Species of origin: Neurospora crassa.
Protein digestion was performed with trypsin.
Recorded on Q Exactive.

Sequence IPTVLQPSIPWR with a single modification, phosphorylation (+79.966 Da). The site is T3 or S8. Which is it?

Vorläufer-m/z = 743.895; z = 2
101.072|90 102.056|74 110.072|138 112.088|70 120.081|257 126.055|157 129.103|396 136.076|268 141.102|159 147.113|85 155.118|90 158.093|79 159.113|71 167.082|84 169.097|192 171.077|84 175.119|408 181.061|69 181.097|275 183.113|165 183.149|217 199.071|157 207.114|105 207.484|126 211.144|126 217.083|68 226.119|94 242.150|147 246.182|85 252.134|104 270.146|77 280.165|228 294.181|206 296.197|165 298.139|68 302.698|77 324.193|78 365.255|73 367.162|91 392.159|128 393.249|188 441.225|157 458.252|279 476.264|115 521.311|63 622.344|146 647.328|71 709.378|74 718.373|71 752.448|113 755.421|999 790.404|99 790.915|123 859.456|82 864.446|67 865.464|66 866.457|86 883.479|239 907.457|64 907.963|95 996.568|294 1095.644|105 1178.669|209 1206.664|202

Putting the modification on T3 matches y6+ at 755.421, y7+ at 883.479 and y8+ at 996.568; putting it on S8 does not. The modification is on T3: IPT(+79.97)VLQPSIPWR.

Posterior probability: 0.99
Fragment matches:
y1+	175.119
y3+	458.252
y6+	755.421
y7+	883.479
y8+	996.568
b2+	211.144
b3+	392.159
y1-NH3+	158.093
y3-NH3+	441.225
y7-H2O+	865.464
y7-NH3+	866.457
y10-H3PO4+	1178.669
b3-H3PO4+	294.181
b4-H3PO4+	393.249
a2+	183.149
imm. Q	101.072
imm. R-NH3	112.088